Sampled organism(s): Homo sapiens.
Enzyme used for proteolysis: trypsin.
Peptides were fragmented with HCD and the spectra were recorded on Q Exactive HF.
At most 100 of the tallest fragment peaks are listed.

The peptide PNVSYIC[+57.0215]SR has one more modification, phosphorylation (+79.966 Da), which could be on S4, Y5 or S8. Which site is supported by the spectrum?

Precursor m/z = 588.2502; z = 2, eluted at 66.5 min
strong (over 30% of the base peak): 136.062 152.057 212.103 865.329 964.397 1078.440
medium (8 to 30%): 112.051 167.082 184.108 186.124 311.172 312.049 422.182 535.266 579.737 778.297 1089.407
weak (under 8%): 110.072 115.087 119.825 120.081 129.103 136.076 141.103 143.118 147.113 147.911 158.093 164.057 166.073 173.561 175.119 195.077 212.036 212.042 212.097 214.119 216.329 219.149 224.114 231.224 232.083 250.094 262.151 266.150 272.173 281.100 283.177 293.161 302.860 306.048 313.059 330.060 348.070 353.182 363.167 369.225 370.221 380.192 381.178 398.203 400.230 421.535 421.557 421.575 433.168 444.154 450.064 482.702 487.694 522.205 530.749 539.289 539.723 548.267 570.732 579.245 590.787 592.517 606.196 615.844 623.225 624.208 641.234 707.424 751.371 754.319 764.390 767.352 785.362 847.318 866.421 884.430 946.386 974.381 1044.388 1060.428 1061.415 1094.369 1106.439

The site of modification is Y5; the peptide is PNVSY[+79.9663]IC[+57.0215]SR. The site that agrees with b4 at 398.203 and y5 at 778.297 is Y5 and not S4. y2 at 262.151, y3 at 422.182 and y4 at 535.266 can be explained by Y5 but not by S8.

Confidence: 0.99
Assigned peaks: 212.103 b2, 865.329 y6, 964.397 y7, 1078.440 y8, 311.172 b3, 778.297 y5, 579.737 precursor-NH3^2+, 535.266 y4, 422.182 y3, 184.108 a2, 186.124 int NV-CO, 1061.415 y8-NH3, 433.168 y6^2+, 175.119 y1, 262.151 y2, 579.245 precursor-H2O^2+, 283.177 a3, 847.318 y6-H2O, 214.119 int NV, 136.076 Imm-Y, 381.178 b4-NH3, 398.203 b4, 946.386 y7-H2O, 1060.428 y8-H2O, 623.225 b5-H2O, 754.319 b6, 195.077 b2-NH3, 482.702 y7^2+, 444.154 int SY[+79.9663]I, 380.192 b4-H2O, 624.208 b5-NH3, 539.723 y8^2+, 158.093 y1-NH3, 641.234 b5, 293.161 b3-H2O